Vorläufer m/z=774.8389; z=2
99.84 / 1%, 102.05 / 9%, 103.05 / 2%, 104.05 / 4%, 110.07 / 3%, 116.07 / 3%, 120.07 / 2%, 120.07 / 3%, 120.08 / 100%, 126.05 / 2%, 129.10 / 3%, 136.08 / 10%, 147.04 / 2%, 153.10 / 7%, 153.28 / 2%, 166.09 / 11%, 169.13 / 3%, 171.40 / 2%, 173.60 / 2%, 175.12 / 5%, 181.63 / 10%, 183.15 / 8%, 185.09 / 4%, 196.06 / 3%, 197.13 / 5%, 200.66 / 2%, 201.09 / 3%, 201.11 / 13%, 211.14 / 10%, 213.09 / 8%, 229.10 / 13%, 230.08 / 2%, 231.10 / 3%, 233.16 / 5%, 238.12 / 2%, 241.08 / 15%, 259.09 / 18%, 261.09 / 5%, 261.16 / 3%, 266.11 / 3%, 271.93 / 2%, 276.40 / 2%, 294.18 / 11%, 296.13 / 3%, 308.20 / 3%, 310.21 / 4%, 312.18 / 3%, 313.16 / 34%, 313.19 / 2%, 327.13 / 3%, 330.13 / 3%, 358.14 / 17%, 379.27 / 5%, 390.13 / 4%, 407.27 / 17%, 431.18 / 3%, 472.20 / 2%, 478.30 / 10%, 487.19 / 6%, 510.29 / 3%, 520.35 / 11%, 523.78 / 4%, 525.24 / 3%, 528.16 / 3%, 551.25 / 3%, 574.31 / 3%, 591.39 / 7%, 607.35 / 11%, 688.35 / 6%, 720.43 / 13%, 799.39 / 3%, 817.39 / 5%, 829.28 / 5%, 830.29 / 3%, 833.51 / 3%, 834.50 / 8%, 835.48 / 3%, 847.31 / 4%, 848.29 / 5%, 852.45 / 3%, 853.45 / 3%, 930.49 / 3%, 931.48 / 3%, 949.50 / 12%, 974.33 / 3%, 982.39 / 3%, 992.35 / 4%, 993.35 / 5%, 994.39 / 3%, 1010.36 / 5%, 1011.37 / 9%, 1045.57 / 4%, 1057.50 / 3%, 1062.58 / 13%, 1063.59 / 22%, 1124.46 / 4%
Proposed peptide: ETAEEDDGYLIFF (medium, 80%); alternatively something unlisted (very low, 20%)
Measured neutral mass: 1547.663 Da
Matched peaks:
166.09 y1
313.16 y2
231.10 b2
431.18 b4
847.31 b8
1010.36 b9
213.09 b2-H2O
829.28 b8-H2O
992.35 b9-H2O
102.05 a1
120.08 imm. F
136.08 imm. Y
993.35 b9-H2O M+1

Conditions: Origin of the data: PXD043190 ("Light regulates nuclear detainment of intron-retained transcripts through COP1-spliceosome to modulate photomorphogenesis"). Biological source: Arabidopsis thaliana. Sample details: genotype: DCS2 overexpression (YFP tag); treatment: immunoprecipitation bait DCS2 (YFP tag). Peptides were produced with trypsin as the protease. Instrument used: Orbitrap Fusion. Fragmentation used: HCD.